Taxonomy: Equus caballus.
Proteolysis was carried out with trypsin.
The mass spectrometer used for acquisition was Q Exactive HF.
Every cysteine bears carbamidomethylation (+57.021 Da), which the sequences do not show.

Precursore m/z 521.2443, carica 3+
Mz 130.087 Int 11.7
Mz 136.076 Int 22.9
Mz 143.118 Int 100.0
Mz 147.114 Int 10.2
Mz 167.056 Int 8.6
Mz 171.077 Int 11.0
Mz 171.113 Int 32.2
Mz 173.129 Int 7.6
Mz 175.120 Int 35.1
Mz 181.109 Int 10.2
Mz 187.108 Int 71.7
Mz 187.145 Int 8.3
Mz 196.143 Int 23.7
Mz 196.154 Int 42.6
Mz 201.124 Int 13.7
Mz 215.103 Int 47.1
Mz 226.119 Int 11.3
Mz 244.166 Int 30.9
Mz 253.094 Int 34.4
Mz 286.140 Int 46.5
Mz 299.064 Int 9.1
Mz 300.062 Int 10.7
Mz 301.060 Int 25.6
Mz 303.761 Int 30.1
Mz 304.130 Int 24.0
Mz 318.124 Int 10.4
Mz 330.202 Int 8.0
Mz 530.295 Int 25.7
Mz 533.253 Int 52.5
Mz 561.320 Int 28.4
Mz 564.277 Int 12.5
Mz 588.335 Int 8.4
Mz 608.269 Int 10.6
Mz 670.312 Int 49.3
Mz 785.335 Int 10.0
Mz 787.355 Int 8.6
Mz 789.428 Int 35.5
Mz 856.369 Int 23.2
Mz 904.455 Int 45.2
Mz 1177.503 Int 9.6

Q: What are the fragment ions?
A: 175.120 [y1] | 533.253 [y4] | 670.312 [y5] | 785.335 [y6] | 856.369 [y7] | 1177.503 [y10] | 171.113 [b2] | 286.140 [b3] | 143.118 [a2]

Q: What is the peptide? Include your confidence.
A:
* AVDVSSFADHPCTR: confident, 99%